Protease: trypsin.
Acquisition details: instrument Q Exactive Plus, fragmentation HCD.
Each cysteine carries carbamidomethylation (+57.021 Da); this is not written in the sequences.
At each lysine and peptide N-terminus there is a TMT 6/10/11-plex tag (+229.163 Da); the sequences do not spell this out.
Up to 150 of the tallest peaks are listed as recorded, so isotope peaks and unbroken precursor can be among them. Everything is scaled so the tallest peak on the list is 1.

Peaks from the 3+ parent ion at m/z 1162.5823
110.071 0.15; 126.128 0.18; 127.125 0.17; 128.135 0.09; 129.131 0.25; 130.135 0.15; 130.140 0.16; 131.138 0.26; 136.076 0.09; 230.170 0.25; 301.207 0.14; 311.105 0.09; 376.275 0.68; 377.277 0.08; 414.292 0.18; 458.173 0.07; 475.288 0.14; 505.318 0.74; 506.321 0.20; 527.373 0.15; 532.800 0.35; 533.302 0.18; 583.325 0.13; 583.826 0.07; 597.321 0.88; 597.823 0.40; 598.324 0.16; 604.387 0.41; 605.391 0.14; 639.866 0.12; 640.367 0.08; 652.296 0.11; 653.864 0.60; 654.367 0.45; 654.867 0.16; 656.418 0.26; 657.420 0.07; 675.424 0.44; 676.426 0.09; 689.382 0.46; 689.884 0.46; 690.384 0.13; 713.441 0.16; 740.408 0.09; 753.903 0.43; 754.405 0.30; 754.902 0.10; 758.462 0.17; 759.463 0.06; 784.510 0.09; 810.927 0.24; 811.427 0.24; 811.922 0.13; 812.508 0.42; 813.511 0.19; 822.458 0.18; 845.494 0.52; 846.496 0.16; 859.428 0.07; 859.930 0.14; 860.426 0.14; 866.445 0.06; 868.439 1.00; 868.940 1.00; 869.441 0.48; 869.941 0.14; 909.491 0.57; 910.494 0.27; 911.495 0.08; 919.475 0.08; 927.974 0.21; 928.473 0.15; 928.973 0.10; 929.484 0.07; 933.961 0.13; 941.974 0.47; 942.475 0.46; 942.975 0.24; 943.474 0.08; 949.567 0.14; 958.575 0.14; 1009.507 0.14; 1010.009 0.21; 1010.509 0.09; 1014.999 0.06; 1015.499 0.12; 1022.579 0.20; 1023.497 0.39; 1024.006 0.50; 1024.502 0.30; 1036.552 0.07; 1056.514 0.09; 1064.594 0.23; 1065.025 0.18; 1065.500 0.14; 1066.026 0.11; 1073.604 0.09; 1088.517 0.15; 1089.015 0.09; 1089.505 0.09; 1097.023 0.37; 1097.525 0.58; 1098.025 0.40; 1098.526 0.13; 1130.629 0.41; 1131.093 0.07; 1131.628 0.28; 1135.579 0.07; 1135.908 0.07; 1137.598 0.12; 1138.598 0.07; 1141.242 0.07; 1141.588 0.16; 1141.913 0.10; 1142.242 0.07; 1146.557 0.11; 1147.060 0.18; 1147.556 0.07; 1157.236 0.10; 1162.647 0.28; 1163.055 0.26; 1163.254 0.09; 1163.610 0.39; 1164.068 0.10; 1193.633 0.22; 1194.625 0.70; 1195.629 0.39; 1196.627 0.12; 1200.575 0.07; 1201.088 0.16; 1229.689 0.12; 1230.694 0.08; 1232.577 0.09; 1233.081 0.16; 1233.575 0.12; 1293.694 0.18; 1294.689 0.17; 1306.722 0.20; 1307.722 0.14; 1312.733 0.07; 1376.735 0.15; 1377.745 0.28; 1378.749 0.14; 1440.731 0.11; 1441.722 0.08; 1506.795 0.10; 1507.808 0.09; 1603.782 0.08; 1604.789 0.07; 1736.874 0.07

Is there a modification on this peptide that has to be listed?
Reportable modification: yes; oxidation on M17 and oxidation on M23.

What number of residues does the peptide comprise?
Residues: 27.

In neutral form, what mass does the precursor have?
Subtract 1.00728 from the m/z and multiply the result by 3: 3484.725 Da.

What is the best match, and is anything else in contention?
{"AILEGVHDELAENDFYM[Oxidation]VGDISM[Oxidation]AVEK": 0.99}

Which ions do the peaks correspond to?
110.071 Imm-H, 126.128 tag reporter, 127.125 tag reporter, 128.135 tag reporter, 129.131 tag reporter, 130.135 tag reporter, 130.140 tag reporter, 131.138 tag reporter, 136.076 Imm-Y, 230.170 intact tag, 301.207 b1, 311.105 YM[Oxidation] internal, 376.275 y1, 377.277 y1 isotope, 414.292 b2, 458.173 FYM[Oxidation] internal, 475.288 b7++, 505.318 y2, 506.321 y2 isotope, 527.373 b3, 532.800 b8++, 533.302 b8++ isotope, 597.321 b9++, 597.823 b9++ isotope, 598.324 b9++ 2nd isotope, 604.387 y3, 605.391 y3 isotope, 653.864 b10++, 654.367 b10++ isotope, 654.867 b10++ 2nd isotope, 656.418 b4, 657.420 b4 isotope, 675.424 y4, 676.426 y4 isotope, 689.382 b11++, 689.884 b11++ isotope, 690.384 b11++ 2nd isotope, 713.441 b5, 753.903 b12++, 754.405 b12++ isotope, 754.902 b12++ 2nd isotope, 758.462 y5-CH4SO, 759.463 y5-CH4SO isotope, 784.510 a6, 810.927 b13++, 811.427 b13++ isotope, 811.922 b13++ 2nd isotope, 812.508 b6, 813.511 b6 isotope, 822.458 y5, 845.494 y6-CH4SO, 846.496 y6-CH4SO isotope, 859.428 b14-H2O++, 859.930 b14-NH3++, 860.426 b14-NH3++ isotope, 868.439 b14++, 868.940 b14++ isotope, 869.441 b14++ 2nd isotope, 869.941 b14++ 3rd isotope, 909.491 y6, 910.494 y6 isotope, 911.495 y6 2nd isotope, 941.974 b15++, 942.475 b15++ isotope, 942.975 b15++ 2nd isotope, 943.474 b15++ 3rd isotope, 949.567 b7, 958.575 y7-CH4SO, 1022.579 y7, 1023.497 b16++, 1024.006 b16++ isotope, 1024.502 b16++ 2nd isotope, 1064.594 b8, 1073.604 y8-CH4SO, 1088.517 b17-NH3++, 1089.015 b17-NH3++ isotope, 1097.023 b17++, 1097.525 b17++ isotope, 1098.025 b17++ 2nd isotope, 1098.526 b17++ 3rd isotope, 1130.629 y9-CH4SO, 1131.628 y9-CH4SO isotope, 1137.598 y8, 1138.598 y8 isotope, 1141.242 precursor-CH4SO+++, 1146.557 b18++, 1147.060 y18++, 1147.556 y18++ isotope, 1193.633 b9, 1194.625 y9, 1195.629 y9 isotope, 1196.627 y9 2nd isotope, 1229.689 y10-CH4SO, 1230.694 y10-CH4SO isotope, 1232.577 b20++, 1233.081 b20++ isotope, 1233.575 b20++ 2nd isotope, 1293.694 y10, 1294.689 y10 isotope, 1306.722 b10, 1307.722 b10 isotope, 1376.735 y11-CH4SO, 1377.745 b11, 1378.749 b11 isotope, 1440.731 y11, 1441.722 y11 isotope, 1506.795 b12, 1507.808 b12 isotope, 1603.782 y12, 1604.789 y12 isotope

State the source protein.
ATP synthase subunit beta (atpD, A0A6P1ZNR4), residues 437 to 463.

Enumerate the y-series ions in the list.
y1, y2, y3, y4, y5, y6, y7, y8, y9, y10, y11, y12 and y18.